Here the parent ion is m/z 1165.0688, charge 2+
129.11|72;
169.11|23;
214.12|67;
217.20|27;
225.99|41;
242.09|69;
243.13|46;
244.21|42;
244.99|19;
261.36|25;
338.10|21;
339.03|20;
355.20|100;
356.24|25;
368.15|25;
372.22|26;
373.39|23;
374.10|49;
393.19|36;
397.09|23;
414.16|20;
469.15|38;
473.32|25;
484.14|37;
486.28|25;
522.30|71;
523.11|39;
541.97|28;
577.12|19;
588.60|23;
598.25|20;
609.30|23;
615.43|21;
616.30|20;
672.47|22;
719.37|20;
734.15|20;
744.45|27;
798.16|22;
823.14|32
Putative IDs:
1. QLLMELGQNNDSEIEENKPK (confidence 90%)
Error: -1.6 ppm; Share of listed intensity explained: 38%; Cleavages seen: 4 of 19; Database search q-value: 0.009; Measured neutral mass: 2328.123 Da; Order taken from the database: Q1-L2, M4-I14, E15-N17, K18-K20
Ion assignments: 129.11 = y1-H2O; 214.12 = a2; 242.09 = b2; 338.10 = b3-NH3; 355.20 = b3; 356.24 = b3 M+1; 372.22 = y3; 469.15 = b4-NH3; 486.28 = b4 or y4; 598.25 = b5-NH3 or y5-NH3; 615.43 = y5 or b5; 744.45 = y6

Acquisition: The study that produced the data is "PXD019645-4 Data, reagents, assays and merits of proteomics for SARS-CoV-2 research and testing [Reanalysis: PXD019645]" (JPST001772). The enzyme used for digestion was trypsin. The mass spectrometer was Orbitrap Fusion Lumos. Low-resolution MS/MS; allow 0.5 m/z on fragment masses.